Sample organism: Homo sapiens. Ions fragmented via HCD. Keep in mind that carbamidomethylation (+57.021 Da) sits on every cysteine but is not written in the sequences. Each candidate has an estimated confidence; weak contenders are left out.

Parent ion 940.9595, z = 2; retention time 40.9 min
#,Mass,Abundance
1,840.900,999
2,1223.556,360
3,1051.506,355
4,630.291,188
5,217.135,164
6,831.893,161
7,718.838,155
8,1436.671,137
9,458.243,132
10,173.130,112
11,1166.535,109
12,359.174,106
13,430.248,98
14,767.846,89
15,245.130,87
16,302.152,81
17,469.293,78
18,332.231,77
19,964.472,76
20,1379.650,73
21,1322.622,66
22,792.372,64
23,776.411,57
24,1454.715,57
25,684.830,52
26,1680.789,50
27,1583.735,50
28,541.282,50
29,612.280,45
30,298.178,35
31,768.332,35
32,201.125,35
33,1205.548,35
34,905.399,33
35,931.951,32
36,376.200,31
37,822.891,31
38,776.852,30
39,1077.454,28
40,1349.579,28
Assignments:
mz,ion
840.900,y17++
1223.556,y12+
1051.506,y10+
217.135,PF-CO internal
831.893,y17-H2O++
718.838,y15++
1436.671,y15+
458.243,PFGGV internal
173.130,a2+
1166.535,y11+
359.174,PFGG internal
245.130,PF internal
302.152,PFG internal
469.293,y4+
332.231,y3+
964.472,y9+
1379.650,y14+
1322.622,y13+
792.372,y16++
776.411,y7+
1680.789,y17+
1583.735,y16+
541.282,b6-H2O+
612.280,y12++
298.178,b3+
201.125,b2+
1205.548,y12-H2O+
931.951,parent-H2O++
Interpretation: SLPFGGVGN(+0.98)SGMGSYHGKK, firm
Chemical formula: C82H125N23O26S | Backbone bonds with an ion: 12 of 18 | Neutral mass: 1879.904 Da